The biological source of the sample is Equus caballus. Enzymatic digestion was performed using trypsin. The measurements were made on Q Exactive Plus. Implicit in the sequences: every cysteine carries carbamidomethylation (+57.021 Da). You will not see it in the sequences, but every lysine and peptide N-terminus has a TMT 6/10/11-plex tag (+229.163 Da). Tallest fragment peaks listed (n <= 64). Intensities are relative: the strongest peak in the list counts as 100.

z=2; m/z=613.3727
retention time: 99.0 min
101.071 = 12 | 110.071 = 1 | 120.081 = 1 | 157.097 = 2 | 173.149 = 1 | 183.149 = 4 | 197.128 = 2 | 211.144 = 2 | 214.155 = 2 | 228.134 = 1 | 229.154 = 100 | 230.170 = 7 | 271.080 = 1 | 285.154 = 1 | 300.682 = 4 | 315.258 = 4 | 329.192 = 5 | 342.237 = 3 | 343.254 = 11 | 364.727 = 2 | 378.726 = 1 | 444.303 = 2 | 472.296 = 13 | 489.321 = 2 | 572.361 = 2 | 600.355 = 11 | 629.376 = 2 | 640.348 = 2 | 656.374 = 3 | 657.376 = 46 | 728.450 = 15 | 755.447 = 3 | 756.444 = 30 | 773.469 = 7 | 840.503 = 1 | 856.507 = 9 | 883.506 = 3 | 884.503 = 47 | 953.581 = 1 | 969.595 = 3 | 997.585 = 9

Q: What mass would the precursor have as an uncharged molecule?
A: 1224.731 Da; that is (m/z − 1.00728) times 2.

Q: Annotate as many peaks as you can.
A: {"229.154": "y(2)+", "342.237": "y(3)+", "343.254": "b(1)+", "472.296": "b(2)+", "600.355": "b(3)+", "657.376": "b(4)+", "756.444": "b(5)+", "884.503": "b(6)+", "997.585": "b(7)+", "211.144": "y(2)-H2O+", "640.348": "b(4)-NH3+", "315.258": "a(1)+", "444.303": "a(2)+", "572.361": "a(3)+", "629.376": "a(4)+", "728.450": "a(5)+", "856.507": "a(6)+", "969.595": "a(7)+", "157.097": "GV internal", "228.134": "VQ internal", "285.154": "QGV internal", "101.071": "immonium Q", "230.170": "tag ion"}

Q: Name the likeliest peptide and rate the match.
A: LEQGVQLPL - 99%

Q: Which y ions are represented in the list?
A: y2 and y3.

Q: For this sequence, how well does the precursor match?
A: Error +2.3 ppm vs. calculated m/z 613.3713.

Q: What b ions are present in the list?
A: b1, b2, b3, b4, b5, b6 and b7.